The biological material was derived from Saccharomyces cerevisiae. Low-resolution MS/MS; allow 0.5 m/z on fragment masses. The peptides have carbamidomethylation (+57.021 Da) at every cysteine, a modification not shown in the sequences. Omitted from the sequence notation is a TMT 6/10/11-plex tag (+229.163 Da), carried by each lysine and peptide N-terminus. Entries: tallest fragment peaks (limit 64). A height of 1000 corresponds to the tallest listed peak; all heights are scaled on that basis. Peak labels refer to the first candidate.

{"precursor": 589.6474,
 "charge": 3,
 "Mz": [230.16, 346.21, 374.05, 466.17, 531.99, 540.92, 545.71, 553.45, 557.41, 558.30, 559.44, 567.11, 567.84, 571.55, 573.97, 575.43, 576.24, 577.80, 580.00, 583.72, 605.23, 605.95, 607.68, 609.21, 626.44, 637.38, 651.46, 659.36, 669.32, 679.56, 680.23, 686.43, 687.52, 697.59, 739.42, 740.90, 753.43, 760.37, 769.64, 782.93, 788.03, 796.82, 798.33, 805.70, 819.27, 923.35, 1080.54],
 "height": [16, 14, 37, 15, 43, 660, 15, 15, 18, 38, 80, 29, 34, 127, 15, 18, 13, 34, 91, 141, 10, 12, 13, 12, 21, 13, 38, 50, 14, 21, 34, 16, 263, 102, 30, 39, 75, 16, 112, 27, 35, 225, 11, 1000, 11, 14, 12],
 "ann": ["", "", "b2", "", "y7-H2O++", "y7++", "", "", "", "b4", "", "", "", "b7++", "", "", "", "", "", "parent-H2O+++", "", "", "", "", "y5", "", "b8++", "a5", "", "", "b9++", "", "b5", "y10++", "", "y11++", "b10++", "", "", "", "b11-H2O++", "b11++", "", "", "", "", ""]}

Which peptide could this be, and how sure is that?
#1 GSPSEPKCGFSR: almost certain, 99%